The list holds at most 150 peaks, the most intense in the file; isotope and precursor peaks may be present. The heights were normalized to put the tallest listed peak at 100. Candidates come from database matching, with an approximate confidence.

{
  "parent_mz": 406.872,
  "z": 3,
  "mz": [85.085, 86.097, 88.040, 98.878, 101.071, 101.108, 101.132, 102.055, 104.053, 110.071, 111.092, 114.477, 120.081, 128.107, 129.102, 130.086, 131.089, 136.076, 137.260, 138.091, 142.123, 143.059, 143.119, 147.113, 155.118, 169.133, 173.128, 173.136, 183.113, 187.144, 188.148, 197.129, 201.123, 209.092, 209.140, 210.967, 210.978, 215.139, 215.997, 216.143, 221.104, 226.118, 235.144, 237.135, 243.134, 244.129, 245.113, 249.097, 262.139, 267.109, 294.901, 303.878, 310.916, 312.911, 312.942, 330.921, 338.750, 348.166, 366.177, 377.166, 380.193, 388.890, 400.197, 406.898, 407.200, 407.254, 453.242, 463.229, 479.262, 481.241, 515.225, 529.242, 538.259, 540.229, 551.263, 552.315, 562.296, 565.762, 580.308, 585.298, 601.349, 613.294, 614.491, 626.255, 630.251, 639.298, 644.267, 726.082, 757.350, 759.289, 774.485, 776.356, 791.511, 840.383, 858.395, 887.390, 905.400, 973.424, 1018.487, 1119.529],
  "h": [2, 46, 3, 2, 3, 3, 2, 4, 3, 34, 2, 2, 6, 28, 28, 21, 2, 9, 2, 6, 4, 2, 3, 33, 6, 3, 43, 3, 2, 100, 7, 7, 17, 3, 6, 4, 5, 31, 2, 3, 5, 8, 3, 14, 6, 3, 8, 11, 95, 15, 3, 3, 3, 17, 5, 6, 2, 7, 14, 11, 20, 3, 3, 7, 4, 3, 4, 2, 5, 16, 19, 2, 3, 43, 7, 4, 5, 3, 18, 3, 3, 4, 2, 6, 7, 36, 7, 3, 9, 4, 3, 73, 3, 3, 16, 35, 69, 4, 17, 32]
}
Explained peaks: y1 +K 147.113, y2 +D 262.139, y3 +D 377.166, y4 +Y 540.229, y5 +V 639.298, y6 +H 776.356, y7 +E 905.400, y8 +I 1018.487, y9 +T 1119.529, b2 +VT 201.123, b5 +IEH 580.308, y1-H2O 129.102, y1-NH3 130.086, y2-H2O 244.129, y2-NH3 245.113, y7-H2O 887.390, y9-H2O^2+ 551.263, b2-H2O 183.113, b5-H2O 562.296, a2 173.128, a5 552.315, internal TI-CO 187.144, internal TI-H2O 197.129, internal HV-CO 209.140, internal TI 215.139, internal HV 237.135, internal IE 243.134, internal EH-H2O 249.097, internal EH 267.109, internal EHV-H2O 348.166, internal EHV 366.177, internal IEH 380.193, internal HVY 400.197, internal IEHV 479.262, internal TIEH 481.241, internal HVYD 515.225, internal EHVY 529.242, immonium L/I 86.097, immonium D 88.040, immonium K 101.108, immonium E 102.055, immonium H 110.071, immonium Y 136.076, y1-NH3 isotope 131.089, internal TI-CO isotope 188.148, internal TI isotope 216.143
Proposed peptide: VTIEHVYDDK
Confidence in the match: 0.99
Alternative assignments: none in contention
PTMs: none
Formula: C54H83N13O19
Monoisotopic mass: 1217.5928 Da
Bonds covered: 9 of 9
From protein: Putative adhesin (NCAV_1344, A0A2K5AS86)
Residues: 735-744
Stretches of unproven order: none

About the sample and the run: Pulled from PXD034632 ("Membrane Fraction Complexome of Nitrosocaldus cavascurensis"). Organism(s): Candidatus Nitrosocaldus cavascurensis. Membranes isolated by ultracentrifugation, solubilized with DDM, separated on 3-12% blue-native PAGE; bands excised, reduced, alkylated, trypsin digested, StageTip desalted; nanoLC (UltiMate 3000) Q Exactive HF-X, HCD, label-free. Sample conditions: material: cell membrane fraction; medium: freshwater medium with 1 mM ammonium chloride and 1 mM pyruvate; setting: bioreactor batch culture at 68 °C, pH 7.0; extract: n-dodecyl-beta-D-maltoside solubilized membrane proteins, blue-native PAGE gel bands. The proteins had been digested by trypsin. Fragment m/z values are singly charged equivalents where a charge could be assigned, and as recorded otherwise.